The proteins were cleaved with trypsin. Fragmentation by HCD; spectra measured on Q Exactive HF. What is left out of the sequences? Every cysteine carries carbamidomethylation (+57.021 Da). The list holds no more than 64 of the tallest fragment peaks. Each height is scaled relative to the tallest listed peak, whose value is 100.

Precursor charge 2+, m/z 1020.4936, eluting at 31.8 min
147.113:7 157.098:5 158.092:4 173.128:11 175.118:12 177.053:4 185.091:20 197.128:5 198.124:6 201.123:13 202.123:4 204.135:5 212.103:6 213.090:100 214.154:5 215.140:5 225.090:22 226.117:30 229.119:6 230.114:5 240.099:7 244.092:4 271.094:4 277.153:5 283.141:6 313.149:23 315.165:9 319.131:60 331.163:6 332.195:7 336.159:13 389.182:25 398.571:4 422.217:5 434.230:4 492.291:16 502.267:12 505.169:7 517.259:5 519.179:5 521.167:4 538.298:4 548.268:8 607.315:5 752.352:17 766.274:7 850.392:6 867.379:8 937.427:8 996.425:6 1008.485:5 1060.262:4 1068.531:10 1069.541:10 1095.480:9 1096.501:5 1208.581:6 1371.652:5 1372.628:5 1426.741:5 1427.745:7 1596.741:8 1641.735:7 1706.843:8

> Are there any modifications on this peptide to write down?
Nope.

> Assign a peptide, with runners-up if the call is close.
TTQLPQYLVEDGFTDQGK - almost certain, 98%

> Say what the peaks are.
y(1) at 147.113 | b(2)-H2O at 185.091 | y(2) at 204.135 | b(3)-H2O at 313.149 | y(3)-NH3 at 315.165 | b(3) at 331.163 | y(3) at 332.195 | int(PQY) at 389.182 | int(LPQY) at 502.267 | y(5) at 548.268 | y(7) at 752.352 | y(8) at 867.379 | y(9) at 996.425 | y(10) at 1095.480 | y(11) at 1208.581 | y(12) at 1371.652 | y(14) at 1596.741

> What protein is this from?
Pre-mRNA-splicing factor ATP-dependent RNA helicase-like protein PRP2 (PRP2, P20095), residues 253 to 270.

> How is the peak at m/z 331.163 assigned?
The ion at m/z 331.163 is b(3), corresponding to the first 3 residues (TTQ), charge 1+.

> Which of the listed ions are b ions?
b3.

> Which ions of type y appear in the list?
y1, y2, y3, y5, y7, y8, y9, y10, y11, y12 and y14.